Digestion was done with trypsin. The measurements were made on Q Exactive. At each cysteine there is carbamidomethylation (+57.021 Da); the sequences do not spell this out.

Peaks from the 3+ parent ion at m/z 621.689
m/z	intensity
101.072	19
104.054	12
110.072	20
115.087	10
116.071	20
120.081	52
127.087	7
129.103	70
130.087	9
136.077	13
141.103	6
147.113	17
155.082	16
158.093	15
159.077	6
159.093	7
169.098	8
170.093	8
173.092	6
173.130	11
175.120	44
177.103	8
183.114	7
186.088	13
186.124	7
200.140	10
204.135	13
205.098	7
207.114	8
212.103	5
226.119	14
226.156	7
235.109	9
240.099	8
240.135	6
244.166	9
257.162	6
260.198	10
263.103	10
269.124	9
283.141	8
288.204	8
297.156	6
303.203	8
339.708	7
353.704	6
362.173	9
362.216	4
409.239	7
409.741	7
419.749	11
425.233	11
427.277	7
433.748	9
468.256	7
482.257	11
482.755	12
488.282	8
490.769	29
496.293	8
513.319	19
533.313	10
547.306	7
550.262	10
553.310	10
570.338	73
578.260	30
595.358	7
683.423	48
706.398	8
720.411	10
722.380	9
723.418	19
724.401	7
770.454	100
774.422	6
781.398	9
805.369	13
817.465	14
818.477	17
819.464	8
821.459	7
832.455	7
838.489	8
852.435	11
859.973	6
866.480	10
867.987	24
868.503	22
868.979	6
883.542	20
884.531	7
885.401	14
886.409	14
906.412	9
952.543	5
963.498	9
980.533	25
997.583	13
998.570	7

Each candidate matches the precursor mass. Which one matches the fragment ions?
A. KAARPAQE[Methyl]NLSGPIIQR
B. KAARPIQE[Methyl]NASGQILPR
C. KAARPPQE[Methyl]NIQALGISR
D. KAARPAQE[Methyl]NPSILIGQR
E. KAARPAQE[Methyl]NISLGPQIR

E, KAARPAQE[Methyl]NISLGPQIR. b and y ions matched in the spectrum: 18 for A, 8 for B, 5 for C, 14 for D and 21 for E.

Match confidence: 90%
Marked peaks: 101.07 = immonium Q, 127.09 = b_3-H2O 2+, 141.10 = internal-PA-CO, 155.08 = internal-GP, 158.09 = y_1-NH3, 169.10 = internal-PA, 175.12 = y_1, 183.11 = b_2-NH3, 200.14 = b_2, 226.12 = internal-PQ, 257.16 = y_4 2+, 283.14 = internal-GPQ, 288.20 = y_2, 297.16 = internal-PAQ, 353.70 = b_7-NH3 2+, 362.22 = b_7 2+, 425.23 = b_8-NH3 2+, 427.28 = b_4, 433.75 = b_8 2+, 482.26 = b_9-NH3 2+, 482.76 = b_9-NH3 2+ isotope, 490.77 = b_9 2+, 496.29 = y_4-NH3, 513.32 = y_4, 547.31 = b_10 2+, 553.31 = y_5-NH3, 570.34 = y_5, 683.42 = y_6, 706.40 = b_7-NH3, 723.42 = b_7, 724.40 = b_14 2+, 770.45 = y_7, 832.46 = y_15 2+, 838.49 = a_8, 866.48 = b_8, 867.99 = y_16 2+, 883.54 = y_8, 963.50 = b_9-NH3, 980.53 = b_9, 997.58 = y_9